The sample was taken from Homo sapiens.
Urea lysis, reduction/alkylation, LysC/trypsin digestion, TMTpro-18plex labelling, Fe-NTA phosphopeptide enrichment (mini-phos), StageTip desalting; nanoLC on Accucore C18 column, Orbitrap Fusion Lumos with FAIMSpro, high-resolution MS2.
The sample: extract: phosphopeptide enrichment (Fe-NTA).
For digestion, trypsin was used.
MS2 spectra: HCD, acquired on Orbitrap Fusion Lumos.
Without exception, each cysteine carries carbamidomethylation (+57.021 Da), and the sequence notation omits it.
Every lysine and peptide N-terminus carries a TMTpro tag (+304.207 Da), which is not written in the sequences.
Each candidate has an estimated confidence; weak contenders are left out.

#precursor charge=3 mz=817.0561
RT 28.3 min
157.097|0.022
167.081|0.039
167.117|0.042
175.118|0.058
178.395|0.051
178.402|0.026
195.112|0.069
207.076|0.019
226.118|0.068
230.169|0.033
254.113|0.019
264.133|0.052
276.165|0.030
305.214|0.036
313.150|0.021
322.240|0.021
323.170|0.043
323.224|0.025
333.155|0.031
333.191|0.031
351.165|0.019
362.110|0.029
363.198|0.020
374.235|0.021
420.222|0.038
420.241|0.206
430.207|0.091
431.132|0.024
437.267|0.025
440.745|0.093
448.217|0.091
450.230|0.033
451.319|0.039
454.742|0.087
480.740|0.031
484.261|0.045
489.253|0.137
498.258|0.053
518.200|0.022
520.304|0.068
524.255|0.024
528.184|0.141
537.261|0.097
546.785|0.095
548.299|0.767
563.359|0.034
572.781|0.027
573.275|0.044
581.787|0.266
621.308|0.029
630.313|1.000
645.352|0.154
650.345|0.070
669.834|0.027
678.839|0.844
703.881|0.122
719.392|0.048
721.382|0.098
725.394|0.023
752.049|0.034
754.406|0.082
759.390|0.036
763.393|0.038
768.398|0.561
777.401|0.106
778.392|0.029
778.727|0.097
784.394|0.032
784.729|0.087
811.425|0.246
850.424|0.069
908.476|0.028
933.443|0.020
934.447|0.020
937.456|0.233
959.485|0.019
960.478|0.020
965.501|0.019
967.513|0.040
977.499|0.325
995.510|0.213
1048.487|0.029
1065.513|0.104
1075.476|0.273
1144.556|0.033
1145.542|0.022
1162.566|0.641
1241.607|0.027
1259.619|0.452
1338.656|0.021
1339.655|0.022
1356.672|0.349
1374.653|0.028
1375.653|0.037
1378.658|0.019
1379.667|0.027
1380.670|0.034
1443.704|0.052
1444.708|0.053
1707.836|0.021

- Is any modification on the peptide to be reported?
  Yes, it bears phosphorylation on S5.

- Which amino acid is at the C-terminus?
  Arginine, R.

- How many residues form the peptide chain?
  A total of 20 residues.

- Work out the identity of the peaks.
  y1 175.118
y3 363.198
y4 450.230
y5 537.261
y6 650.345
y7 721.382
y8 850.424
y9 937.456
y10 1065.513
y11 1162.566
y11^2+ 581.787
y12 1259.619
y12^2+ 630.313
y13 1356.672
y13^2+ 678.839
y14 1443.704
b1 420.241
b2 548.299
b3 645.352
y10-NH3 1048.487
y10-H2O^2+ 524.255
y11-H2O 1144.556
y11-NH3 1145.542
y11-H2O^2+ 572.781
y11-NH3^2+ 573.275
y12-H2O 1241.607
y12-H2O^2+ 621.308
y13-H2O 1338.656
y13-NH3 1339.655
y13-H2O^2+ 669.834
b5-H3PO4 811.425
b6-H3PO4 908.476
b7-H3PO4 995.510
b7-H2O 1075.476
a2 520.304
parent-H3PO4^3+ 784.394
internal-PP-CO 167.117
internal-PP 195.112
internal-QP 226.118
internal-PQS 313.150
internal-QPP 323.170
internal-PPS(ph) 362.110
internal-PPPQ 420.222
intact tag 305.214
parent-H3PO4^3+ isotope 784.729
y14 isotope 1444.708

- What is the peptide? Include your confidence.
  1. DQPPS(ph)PSPPPQSEALSSTSR | 99%

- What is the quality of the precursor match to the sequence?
  Error -1.2 ppm vs. calculated m/z 817.0571.

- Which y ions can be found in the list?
  y1, y3, y4, y5, y6, y7, y8, y9, y10, y11, y12, y13 and y14.

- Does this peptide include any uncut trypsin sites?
  No.